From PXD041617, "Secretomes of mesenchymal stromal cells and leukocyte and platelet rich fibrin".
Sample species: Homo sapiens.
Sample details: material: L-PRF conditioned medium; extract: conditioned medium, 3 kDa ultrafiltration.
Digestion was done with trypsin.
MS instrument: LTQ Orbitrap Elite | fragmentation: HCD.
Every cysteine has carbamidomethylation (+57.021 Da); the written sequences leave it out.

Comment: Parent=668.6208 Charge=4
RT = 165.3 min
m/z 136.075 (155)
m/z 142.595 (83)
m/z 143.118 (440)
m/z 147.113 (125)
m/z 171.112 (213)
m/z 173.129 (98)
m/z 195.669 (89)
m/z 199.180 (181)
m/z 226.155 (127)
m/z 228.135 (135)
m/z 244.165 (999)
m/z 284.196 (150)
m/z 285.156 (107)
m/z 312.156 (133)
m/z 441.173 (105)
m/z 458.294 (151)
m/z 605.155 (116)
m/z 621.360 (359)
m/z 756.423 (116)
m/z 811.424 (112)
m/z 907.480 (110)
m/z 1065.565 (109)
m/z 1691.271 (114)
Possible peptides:
- GLLNGLENLDTLLLQENSLYTIPK: good, 90%
PTMs: none | Formula: C120H199N29O39 | Calculated mass: 2670.4480 Da | Error: +2.3 ppm | Intensity explained: 74% | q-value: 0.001 | Source protein: Platelet glycoprotein Ib alpha chain (GP1BA, P07359) | Protein positions: 182-205 | Organism: Homo sapiens | Peptide ends: one end was not made by the enzyme | Stretches of unproven order: G1-L2, N4-N8, L9-L19, T21-I22
What each peak is: 147.113 = y1, 244.165 = y2, 458.294 = y4, 621.360 = y5, 171.112 = b2, 284.196 = b3, 811.424 = b8, 226.155 = y2-H2O, 907.480 = b9-NH3, 143.118 = a2, 228.135 = internal LN, 285.156 = internal LNG, 136.075 = Y immonium